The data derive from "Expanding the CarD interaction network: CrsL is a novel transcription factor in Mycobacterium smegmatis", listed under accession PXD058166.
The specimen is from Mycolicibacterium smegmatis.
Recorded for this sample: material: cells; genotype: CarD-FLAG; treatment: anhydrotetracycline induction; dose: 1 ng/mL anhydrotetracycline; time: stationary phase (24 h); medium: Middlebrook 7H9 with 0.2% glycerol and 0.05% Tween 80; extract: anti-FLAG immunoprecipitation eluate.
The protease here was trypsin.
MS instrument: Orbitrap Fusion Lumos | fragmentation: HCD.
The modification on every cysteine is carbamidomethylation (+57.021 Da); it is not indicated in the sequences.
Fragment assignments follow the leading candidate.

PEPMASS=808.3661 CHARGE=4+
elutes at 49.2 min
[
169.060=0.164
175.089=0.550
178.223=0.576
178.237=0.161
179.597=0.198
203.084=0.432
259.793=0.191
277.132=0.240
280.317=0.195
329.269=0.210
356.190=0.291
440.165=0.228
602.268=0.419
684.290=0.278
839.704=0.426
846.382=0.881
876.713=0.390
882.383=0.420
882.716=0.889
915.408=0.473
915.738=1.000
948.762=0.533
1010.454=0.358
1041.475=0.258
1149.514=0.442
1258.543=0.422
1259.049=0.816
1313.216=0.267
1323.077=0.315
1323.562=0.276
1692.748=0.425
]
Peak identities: y9^2+ at 602.268; y13^2+ at 846.382; y16^2+ at 1041.475; y18^2+ at 1149.514; y20^2+ at 1258.543; y21^2+ at 1323.077; y21^3+ at 882.383; y22^3+ at 915.408; b2 at 203.084; a2 at 175.089; int(AGQV) at 356.190; y21^3+ M+1 at 882.716; y22^3+ M+1 at 915.738; y20^2+ M+1 at 1259.049
Best candidate: MAGQVVESMTDDFKPDLYHDDYQEQLR
Assignment confidence: 0.90
PTMs: none
Elemental formula: C139H208N36O49S2
Precursor mass error: +0.6 ppm
Bond coverage: 8 of 26
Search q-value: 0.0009
Stretches of unproven order: M1-A2, G3-V5, S8-M9, T10-D11, D12-K14, P15-Y18, H19-R27